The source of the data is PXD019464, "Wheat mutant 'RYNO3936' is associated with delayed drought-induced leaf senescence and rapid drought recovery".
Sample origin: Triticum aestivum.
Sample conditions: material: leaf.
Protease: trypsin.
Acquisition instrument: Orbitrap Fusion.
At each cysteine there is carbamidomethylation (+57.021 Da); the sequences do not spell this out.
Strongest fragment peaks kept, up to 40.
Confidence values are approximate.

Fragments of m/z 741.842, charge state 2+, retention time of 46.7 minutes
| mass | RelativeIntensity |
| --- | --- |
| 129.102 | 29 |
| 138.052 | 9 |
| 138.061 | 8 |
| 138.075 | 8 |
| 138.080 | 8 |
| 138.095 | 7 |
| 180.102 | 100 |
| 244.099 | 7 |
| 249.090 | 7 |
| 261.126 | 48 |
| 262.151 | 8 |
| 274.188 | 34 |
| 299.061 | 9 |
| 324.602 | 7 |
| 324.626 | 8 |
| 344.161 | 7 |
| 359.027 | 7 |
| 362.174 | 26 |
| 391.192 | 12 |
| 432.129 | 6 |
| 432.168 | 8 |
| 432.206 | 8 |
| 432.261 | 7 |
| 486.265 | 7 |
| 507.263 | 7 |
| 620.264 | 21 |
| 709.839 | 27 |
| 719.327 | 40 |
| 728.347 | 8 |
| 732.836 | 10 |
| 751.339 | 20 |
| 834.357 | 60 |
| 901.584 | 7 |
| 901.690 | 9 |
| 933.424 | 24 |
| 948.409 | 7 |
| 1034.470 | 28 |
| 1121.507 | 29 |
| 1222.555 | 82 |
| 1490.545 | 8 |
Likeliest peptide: IM[Oxidation]TSTVDVNDESR
Conf.: very strong, 99%
Runners-up: none
Mods: oxidation on M2 | Chemical formula: C58H99N17O26S | Calculated monoisotopic mass: 1481.6668 Da | Share of listed intensity explained: 56% | Cleavages seen: 9 of 12 | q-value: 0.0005 | Order not fixed by the main ion series: I1-M2, N9-D10, S12-R13
Explained peaks: 262.151 y2 | 391.192 y3 | 620.264 y5 | 719.327 y6 | 834.357 y7 | 933.424 y8 | 1034.470 y9 | 1121.507 y10 | 1222.555 y11 | 261.126 b2 | 362.174 b3 | 344.161 b3-H2O | 709.839 precursor-CH4SO^2 | 732.836 precursor-H2O^2 | 249.090 M[Oxidation]T internal